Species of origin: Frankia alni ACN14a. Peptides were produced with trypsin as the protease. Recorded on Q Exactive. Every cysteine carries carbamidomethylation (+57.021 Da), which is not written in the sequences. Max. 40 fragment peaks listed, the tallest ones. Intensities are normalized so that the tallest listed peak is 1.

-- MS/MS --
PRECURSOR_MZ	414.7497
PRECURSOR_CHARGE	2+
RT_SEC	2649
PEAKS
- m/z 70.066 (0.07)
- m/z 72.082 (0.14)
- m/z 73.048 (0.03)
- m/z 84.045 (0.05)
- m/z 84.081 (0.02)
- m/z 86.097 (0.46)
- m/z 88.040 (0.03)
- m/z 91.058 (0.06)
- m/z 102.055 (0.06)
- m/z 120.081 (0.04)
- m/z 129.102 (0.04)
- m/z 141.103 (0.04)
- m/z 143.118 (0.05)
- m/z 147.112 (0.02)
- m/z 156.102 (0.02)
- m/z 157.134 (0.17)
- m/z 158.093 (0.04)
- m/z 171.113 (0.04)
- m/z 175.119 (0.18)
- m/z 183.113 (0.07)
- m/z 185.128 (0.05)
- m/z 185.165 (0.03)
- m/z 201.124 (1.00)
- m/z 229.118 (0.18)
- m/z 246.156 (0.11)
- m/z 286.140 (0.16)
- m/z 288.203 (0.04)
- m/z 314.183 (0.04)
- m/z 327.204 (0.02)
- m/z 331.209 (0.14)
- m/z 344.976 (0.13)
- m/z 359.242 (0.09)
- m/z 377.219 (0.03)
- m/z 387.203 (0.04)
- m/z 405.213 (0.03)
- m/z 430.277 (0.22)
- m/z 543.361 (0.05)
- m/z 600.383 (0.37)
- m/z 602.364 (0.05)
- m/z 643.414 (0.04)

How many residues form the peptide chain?
Length: 8 residues.

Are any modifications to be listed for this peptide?
No, none to report.

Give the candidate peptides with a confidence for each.
DLGLVGVR
Probability: 0.99

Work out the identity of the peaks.
V immonium (72.08), L/I immonium (86.10), a1 (88.04), internal-LG-CO (143.12), y1-NH3 (158.09), internal-LG (171.11), y1 (175.12), a2 (201.12), b2 (229.12), b3 (286.14), y3-NH3 (314.18), internal-GLVG (327.20), y3 (331.21), y4 (430.28), y5 (543.36), y6 (600.38)

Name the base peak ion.
The peak at m/z 201.124 is the ion a2, which here means the first 2 residues (DL), charge 1+, minus CO.

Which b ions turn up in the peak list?
b2 and b3.